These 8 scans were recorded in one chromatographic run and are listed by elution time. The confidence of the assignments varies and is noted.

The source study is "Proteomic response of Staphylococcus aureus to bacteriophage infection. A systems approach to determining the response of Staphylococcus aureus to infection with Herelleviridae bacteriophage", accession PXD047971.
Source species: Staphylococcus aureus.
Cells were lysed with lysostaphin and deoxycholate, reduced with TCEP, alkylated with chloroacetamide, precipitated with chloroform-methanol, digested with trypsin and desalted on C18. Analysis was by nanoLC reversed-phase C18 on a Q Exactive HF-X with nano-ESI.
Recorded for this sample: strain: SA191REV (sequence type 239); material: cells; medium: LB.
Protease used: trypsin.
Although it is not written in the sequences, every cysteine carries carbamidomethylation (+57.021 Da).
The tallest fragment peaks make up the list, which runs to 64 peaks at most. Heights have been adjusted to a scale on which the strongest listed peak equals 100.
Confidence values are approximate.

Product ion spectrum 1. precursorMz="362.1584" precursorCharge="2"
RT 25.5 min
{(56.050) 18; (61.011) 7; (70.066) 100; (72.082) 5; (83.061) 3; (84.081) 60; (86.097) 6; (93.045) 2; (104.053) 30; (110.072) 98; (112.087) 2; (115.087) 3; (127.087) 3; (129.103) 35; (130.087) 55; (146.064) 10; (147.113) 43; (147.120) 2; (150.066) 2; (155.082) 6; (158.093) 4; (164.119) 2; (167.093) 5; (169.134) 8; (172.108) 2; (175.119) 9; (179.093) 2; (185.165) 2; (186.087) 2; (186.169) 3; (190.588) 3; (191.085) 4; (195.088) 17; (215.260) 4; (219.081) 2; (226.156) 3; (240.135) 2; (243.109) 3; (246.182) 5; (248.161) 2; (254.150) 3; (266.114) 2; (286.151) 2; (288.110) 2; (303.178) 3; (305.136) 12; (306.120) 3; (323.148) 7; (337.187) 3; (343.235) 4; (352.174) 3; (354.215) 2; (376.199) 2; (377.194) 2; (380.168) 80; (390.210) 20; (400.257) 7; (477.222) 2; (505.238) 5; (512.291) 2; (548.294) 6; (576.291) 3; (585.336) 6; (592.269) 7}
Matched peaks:
104.053  imm M
112.087  imm R-NH3
158.093  y1-NH3
175.119  y1
191.085  a2
219.081  b2
286.151  y3-NH3
303.178  y3
390.210  y4
505.238  y5
592.269  y6
Interpretation: MSDSGAR (0.80)

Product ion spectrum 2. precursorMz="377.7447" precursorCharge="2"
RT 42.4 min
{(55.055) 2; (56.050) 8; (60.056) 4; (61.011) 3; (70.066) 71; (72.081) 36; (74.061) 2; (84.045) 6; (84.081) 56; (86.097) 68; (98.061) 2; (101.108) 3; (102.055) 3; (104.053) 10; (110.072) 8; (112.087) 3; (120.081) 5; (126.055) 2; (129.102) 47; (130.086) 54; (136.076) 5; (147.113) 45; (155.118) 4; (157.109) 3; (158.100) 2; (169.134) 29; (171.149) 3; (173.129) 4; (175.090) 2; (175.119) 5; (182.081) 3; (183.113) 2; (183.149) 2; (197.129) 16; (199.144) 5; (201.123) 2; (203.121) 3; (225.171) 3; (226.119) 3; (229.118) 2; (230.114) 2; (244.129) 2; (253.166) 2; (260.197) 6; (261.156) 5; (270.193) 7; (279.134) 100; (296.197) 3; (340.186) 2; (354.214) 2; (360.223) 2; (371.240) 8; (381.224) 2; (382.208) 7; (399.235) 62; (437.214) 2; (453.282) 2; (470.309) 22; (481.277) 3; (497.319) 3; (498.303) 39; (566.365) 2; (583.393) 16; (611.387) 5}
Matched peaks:
70.066  imm P
72.081  imm V
84.081  imm K-NH3
101.108  imm K
129.102  y1-H2O
130.086  y1-NH3
147.113  y1
169.134  a2
197.129  b2
244.129  y2-NH3
261.156  y2
296.197  b3
360.223  y3
Interpretation: PVVVVNK (0.90)
Molecular formula: C35H63N9O9
Theoretical neutral mass: 753.4749 Da
Share of listed intensity explained: 44%
Cleavages seen: 5 of 6
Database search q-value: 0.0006

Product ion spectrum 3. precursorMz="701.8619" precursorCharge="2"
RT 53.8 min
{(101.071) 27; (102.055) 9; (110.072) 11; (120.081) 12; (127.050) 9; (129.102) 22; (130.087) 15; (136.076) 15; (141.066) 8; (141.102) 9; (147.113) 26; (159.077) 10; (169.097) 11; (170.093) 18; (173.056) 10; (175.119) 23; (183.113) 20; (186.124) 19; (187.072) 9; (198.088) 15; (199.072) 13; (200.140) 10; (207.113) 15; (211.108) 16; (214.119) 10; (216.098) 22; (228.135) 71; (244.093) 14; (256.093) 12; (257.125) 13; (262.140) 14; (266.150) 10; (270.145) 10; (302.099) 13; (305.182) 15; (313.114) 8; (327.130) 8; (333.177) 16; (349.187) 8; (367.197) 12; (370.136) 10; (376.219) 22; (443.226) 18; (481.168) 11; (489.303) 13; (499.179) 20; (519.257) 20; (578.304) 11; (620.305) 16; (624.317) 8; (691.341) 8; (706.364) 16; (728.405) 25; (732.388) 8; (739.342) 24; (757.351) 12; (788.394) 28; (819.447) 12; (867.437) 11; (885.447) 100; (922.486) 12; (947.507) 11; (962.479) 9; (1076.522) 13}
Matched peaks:
101.071  imm Q
102.055  imm E
129.102  y1-H2O
130.087  y1-NH3
147.113  y1
200.140  a2
211.108  b2-NH3
228.135  b2
305.182  y3
376.219  y4
489.303  y5
732.388  y7
962.479  y9
1076.522  y10
Interpretation: INVNTEN[Deamidated]QIASAK (0.65); alternatively INVNTENQ[Deamidated]IASAK (0.30)
Protein match: Fructose-bisphosphate aldolase (fba, P67477)
Protein positions: 230-242

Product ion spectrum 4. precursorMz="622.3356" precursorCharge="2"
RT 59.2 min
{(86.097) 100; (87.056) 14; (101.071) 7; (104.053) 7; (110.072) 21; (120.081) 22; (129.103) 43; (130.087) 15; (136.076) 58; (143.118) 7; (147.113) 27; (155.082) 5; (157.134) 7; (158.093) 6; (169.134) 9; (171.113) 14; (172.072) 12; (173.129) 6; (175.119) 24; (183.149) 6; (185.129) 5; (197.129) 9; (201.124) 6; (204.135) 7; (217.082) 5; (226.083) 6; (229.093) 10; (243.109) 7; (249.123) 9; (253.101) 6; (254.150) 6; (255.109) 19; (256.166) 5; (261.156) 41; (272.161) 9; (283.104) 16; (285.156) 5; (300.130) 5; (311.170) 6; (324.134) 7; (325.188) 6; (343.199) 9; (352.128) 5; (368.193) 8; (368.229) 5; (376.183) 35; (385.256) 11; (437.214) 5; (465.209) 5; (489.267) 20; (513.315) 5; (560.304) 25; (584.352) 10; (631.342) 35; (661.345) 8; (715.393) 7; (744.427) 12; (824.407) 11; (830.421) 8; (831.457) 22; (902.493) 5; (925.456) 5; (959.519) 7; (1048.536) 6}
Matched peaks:
86.097  imm L/I
87.056  imm N
129.103  y1-H2O
130.087  y1-NH3
143.118  a2
147.113  y1
157.134  internal IA-CO
171.113  b2
172.072  internal GN
173.129  internal SI-CO
185.129  internal IA
201.124  internal SI
204.135  y2
229.093  internal GNG
243.109  internal NGA
254.150  internal ASI-H2O
256.166  internal IAA
261.156  y3
272.161  internal ASI
285.156  b3
300.130  internal GNGA
343.199  internal ASIA
376.183  y4
489.267  y5
560.304  y6
631.342  y7
744.427  y8
831.457  y9
902.493  y10
959.519  y11
Interpretation: IGNGASIAAIDGGK (0.99)
Molecular formula: C52H90N16O19
Theoretical neutral mass: 1242.6568 Da
Share of listed intensity explained: 60%
Cleavages seen: 12 of 13
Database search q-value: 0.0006
Protein match: Acetate kinase (ackA, Q931P6)
Protein positions: 208-221
Peptide ends: one end was not made by the enzyme

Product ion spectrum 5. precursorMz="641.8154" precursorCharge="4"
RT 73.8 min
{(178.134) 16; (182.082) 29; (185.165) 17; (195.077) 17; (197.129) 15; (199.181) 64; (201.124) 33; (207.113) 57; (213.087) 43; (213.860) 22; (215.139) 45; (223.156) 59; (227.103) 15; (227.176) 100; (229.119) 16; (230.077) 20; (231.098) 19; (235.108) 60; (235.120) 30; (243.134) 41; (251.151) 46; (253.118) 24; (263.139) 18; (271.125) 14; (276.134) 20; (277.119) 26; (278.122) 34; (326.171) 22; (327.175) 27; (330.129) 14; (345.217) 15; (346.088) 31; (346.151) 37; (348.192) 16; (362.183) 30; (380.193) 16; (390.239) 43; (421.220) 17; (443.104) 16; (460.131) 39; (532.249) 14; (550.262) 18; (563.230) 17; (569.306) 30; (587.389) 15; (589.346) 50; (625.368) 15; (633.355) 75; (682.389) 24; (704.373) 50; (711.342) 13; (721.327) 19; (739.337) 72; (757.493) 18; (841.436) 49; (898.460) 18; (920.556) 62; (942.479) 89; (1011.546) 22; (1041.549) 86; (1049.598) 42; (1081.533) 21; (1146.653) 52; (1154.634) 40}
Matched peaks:
223.156  a2
251.151  b2
263.139  y2
330.129  internal DDV
346.088  internal DDD
362.183  b3-H2O
380.193  b3
421.220  y7²⁺
460.131  internal NDDD
532.249  b10-H2O²⁺
550.262  b5-H2O
569.306  y10-NH3²⁺
589.346  y5
704.373  y6
711.342  a7
721.327  b7-H2O
739.337  b7
841.436  y7
942.479  y8
1041.549  y9
1154.634  y10
Interpretation: HIESTNGINDDDVIVTHDAVRPF (0.90)
Molecular formula: C110H170N32O39
Theoretical neutral mass: 2563.2303 Da
Share of listed intensity explained: 37%
Cleavages seen: 10 of 22
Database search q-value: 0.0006
Protein match: Ribitol-5-phosphate cytidylyltransferase 1 (tarI1, Q99WW8)
Protein positions: 94-116
Peptide ends: one end was not made by the enzyme

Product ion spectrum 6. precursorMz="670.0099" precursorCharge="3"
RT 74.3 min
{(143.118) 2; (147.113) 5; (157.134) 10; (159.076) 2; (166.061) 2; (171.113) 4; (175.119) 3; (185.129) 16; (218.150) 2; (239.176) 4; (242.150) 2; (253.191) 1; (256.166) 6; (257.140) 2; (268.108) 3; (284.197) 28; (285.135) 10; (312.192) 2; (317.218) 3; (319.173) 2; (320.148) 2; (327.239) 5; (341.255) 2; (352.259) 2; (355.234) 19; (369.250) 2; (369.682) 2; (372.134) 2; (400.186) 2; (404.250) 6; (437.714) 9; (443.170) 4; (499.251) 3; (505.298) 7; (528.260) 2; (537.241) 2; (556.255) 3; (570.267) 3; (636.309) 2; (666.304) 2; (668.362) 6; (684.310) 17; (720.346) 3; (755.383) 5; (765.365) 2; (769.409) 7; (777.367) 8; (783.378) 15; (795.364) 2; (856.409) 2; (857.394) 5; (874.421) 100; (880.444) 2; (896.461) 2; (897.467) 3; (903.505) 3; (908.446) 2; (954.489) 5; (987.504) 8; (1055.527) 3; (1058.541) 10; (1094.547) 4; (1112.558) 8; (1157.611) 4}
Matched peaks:
147.113  y1
257.140  a2
285.135  b2
317.218  y3
400.186  internal N[Deamidated]GIN
404.250  y4
505.298  y5
570.267  b5
666.304  b6-H2O
668.362  y6
684.310  b6
755.383  a7
765.365  b7-H2O
769.409  y7
783.378  b7
880.444  y8-NH3
896.461  b8
897.467  y8
954.489  y9
1055.527  y10
1112.558  y11
Interpretation: FHN[Deamidated]GINVIGTGQTYTSGIK (0.90)
Molecular formula: C89H138N24O29
Theoretical neutral mass: 2007.0062 Da
Share of listed intensity explained: 27%
Cleavages seen: 14 of 18
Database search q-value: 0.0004
Protein match: Cell division protein FtsA (ftsA, P63764)
Protein positions: 24-42

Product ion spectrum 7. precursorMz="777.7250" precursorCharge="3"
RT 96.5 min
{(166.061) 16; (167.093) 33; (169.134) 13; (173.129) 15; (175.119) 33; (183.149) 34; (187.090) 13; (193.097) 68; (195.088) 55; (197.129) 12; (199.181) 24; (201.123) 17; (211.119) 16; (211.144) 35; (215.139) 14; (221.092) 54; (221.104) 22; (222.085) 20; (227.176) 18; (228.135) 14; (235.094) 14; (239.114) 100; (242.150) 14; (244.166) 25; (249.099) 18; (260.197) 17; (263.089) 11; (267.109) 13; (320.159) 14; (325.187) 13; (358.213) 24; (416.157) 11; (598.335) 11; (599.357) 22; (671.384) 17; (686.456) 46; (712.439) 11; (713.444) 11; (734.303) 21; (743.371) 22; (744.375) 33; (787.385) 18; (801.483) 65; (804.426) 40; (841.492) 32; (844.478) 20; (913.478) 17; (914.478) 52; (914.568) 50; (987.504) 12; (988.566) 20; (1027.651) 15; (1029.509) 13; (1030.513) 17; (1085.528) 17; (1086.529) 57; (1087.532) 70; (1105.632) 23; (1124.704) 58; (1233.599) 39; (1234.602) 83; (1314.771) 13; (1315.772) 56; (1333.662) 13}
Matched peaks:
173.129  a2
175.119  y1
201.123  b2
671.384  y7
841.492  y9
988.566  y10
Interpretation: ISHQMDMLFTHFGISGPAALR picked at isotope +2 (0.65)

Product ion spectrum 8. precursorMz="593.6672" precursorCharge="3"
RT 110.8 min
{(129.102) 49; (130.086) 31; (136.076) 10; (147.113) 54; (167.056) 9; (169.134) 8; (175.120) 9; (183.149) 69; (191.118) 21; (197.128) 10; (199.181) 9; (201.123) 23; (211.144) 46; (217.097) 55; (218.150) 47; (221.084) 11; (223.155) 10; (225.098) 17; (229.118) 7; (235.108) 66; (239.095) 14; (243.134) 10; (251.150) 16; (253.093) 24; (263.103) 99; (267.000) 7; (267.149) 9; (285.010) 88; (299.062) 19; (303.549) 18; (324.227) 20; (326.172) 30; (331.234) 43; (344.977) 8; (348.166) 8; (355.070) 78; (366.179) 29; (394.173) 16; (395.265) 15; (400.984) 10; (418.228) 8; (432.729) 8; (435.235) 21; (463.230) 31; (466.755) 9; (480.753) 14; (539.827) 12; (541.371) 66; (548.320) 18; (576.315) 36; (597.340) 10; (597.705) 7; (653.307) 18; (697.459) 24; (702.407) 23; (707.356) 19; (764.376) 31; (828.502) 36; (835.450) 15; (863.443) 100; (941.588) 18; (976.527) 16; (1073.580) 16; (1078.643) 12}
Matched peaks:
129.102  y1-H2O
130.086  y1-NH3
147.113  y1
201.123  y2-NH3
218.150  y2
235.108  a2
263.103  b2
324.227  internal IPI
326.172  internal DIP
331.234  y3
366.179  internal IDH
395.265  internal PILA
463.230  internal PIDH
539.827  y10²⁺
541.371  y5
576.315  internal PIDHL
597.340  y11²⁺
697.459  y7
702.407  y13²⁺
707.356  internal PIDHLM
828.502  y8
941.588  y9
1078.643  y10
Interpretation: FDIPIDHLMGVPILAK (0.99)
Molecular formula: C84H135N19O21S
Theoretical neutral mass: 1777.9801 Da
Share of listed intensity explained: 47%
Cleavages seen: 11 of 15
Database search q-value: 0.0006
Protein match: Ribose-phosphate pyrophosphokinase (prs, P65236)
Protein positions: 145-160
Peptide ends: one end was not made by the enzyme